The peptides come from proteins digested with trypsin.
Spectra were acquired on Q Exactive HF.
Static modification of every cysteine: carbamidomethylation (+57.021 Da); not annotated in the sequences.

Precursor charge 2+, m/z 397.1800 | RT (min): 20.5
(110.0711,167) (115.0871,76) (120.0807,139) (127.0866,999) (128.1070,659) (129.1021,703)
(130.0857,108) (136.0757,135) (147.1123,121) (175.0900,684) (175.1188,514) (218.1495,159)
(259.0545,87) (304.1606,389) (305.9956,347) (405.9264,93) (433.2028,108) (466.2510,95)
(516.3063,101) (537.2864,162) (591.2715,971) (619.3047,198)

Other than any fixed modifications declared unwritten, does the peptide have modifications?
No, none.

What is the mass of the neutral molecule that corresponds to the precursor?
By the relation M = (m/z − 1.00728) × 2, M is 792.345 Da.

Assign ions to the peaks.
175.1188 = y1+ +R, 304.1606 = y2+ +E, 433.2028 = y3+ +E, 591.2715 = y5+ +SA, 175.0900 = a2+

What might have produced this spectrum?
AMSAEER (prob. 95%)

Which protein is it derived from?
5-formyltetrahydrofolate cyclo-ligase (MTHFS, P49914), residues 23 to 29.

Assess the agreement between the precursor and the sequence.
m/z (calc) = 397.1791; error = +2.3 ppm.